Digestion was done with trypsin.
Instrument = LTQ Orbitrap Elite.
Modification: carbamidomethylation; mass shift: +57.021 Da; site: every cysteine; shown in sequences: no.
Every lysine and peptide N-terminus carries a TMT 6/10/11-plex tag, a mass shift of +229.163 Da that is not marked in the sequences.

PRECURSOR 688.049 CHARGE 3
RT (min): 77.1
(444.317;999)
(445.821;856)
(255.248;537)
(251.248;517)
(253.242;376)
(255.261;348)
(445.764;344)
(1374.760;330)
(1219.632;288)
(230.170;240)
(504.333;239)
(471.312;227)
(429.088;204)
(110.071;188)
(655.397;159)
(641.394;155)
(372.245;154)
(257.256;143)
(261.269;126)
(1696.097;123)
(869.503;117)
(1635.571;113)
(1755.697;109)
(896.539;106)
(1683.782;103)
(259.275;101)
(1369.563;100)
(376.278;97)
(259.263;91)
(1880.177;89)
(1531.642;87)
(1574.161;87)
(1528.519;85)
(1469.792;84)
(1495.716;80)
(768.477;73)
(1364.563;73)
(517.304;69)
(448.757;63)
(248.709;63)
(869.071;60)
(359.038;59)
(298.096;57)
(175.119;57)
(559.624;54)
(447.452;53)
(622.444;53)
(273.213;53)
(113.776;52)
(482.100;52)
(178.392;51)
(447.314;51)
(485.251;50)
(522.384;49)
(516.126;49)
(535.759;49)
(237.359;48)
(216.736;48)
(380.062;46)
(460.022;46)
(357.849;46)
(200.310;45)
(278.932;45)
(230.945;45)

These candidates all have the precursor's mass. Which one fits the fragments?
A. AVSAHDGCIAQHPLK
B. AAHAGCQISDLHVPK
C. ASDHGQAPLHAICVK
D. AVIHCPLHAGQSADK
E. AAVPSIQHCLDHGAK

AAVPSIQHCLDHGAK, labeled E. Looking at matched b and y ions, we get 1 for A, 2 for B, 1 for C, 1 for D and 11 for E.

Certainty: 0.99
Marked peaks: {"376.278": "y1", "447.314": "y2", "504.333": "y3", "641.394": "y4", "869.503": "y6", "372.245": "b2", "471.312": "b3", "655.397": "b5", "768.477": "b6", "896.539": "b7", "517.304": "b8^2", "273.213": "a1", "110.071": "immonium H", "230.170": "tag ion"}